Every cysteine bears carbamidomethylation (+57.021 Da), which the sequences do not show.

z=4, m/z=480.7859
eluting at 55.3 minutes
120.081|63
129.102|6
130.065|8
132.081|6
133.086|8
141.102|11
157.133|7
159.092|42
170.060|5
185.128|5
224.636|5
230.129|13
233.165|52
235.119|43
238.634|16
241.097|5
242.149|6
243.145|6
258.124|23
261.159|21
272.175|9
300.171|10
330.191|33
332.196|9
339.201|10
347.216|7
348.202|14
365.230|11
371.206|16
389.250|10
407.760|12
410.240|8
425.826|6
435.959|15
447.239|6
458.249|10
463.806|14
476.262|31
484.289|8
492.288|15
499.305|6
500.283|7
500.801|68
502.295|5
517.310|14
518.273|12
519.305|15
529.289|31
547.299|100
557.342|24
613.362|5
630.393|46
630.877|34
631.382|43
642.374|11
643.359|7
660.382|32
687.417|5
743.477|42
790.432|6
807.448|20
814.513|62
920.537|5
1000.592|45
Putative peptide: HPLQALFIWAILQNKK
Posterior probability: 99%
Could also be: none
Elemental formula: C93H146N24O20
From protein: Transient receptor potential cation channel subfamily M member 8 (TRPM8, Q7Z2W7)
Position in protein: 559-574
Protein's organism: Homo sapiens
Neutral mass: 1919.114 Da
Explained peaks: 120.081: Imm-F | 129.102: y1-H2O | 157.133: AL-CO internal | 159.092: Imm-W | 185.128: AL internal | 230.129: WA-CO internal | 233.165: LF-CO internal | 235.119: b2 | 238.634: b4^2+ | 242.149: LQ internal | 243.145: NK internal | 258.124: WA internal | 261.159: LF internal | 272.175: y7^3+ | 300.171: IW internal | 330.191: b3-H2O | 332.196: ALF internal | 339.201: PLQ internal | 348.202: b3 | 371.206: IWA internal | 389.250: y3 | 407.760: y7^2+ | 410.240: PLQA internal | 447.239: FIW internal | 458.249: b4-H2O | 476.262: b4 | 484.289: IWAI internal | 492.288: y8-NH3^2+ | 500.283: y4-NH3 | 500.801: y8^2+ | 517.310: y4 | 518.273: FIWA internal | 519.305: a5 | 529.289: b5-H2O | 547.299: b5 | 557.342: y9^2+ | 613.362: y5-NH3 | 630.393: y5 | 630.877: y10^2+ | 631.382: y10^2+ isotope | 642.374: b6-H2O | 643.359: b6-NH3 | 660.382: b6 | 687.417: y11^2+ | 743.477: y6 | 790.432: b7-NH3 | 807.448: b7 | 814.513: y7 | 920.537: b8 | 1000.592: y8

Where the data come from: The origin of the sample is Homo sapiens. For digestion, trypsin was used. Fragmentation type: HCD.